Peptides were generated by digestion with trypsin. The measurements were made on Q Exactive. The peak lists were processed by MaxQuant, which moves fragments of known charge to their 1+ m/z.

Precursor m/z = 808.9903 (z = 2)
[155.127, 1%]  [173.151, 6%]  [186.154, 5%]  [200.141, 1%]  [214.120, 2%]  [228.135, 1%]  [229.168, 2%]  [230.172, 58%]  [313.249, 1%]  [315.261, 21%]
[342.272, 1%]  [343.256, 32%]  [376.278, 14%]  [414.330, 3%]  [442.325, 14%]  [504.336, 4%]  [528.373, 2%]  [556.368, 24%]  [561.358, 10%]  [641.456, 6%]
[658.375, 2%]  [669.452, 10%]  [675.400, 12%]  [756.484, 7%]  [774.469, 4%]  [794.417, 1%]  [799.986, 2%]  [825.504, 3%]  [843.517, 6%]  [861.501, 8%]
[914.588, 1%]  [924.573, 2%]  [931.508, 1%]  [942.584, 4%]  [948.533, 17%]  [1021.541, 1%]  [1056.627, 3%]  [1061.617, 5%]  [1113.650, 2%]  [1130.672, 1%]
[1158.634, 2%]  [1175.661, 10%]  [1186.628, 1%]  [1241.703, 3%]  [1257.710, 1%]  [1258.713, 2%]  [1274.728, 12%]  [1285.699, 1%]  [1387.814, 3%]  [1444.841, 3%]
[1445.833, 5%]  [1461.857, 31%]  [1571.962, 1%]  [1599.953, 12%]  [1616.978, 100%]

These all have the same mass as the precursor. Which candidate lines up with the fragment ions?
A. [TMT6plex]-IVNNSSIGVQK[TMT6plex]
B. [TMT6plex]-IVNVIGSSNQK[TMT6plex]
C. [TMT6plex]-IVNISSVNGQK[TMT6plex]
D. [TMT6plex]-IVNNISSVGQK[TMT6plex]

[TMT6plex]-IVNISSVNGQK[TMT6plex], listed as C. Match counts for b and y ions: 10 for A, 10 for B, 20 for C and 12 for D.

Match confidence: secure
Assignments: 200.141 [internal NI-CO]; 214.120 [internal VN]; 228.135 [internal NI]; 230.172 [cleaved tag]; 315.261 [a1+]; 343.256 [b1+]; 376.278 [y1+]; 414.330 [a2+]; 442.325 [b2+]; 504.336 [y2+]; 528.373 [a3+]; 556.368 [b3+]; 561.358 [y3+]; 641.456 [a4+]; 658.375 [y4-NH3+]; 669.452 [b4+]; 675.400 [y4+]; 756.484 [b5+]; 774.469 [y5+]; 799.986 [prec-H2O++]; 825.504 [b6-H2O+]; 843.517 [b6+]; 861.501 [y6+]; 914.588 [a7+]; 924.573 [b7-H2O+]; 931.508 [y7-NH3+]; 942.584 [b7+]; 948.533 [y7+]; 1056.627 [b8+]; 1061.617 [y8+]; 1113.650 [b9+]; 1158.634 [y9-NH3+]; 1175.661 [y9+]; 1241.703 [b10+]; 1257.710 [y10-NH3+]; 1274.728 [y10+]; 1616.978 [prec+]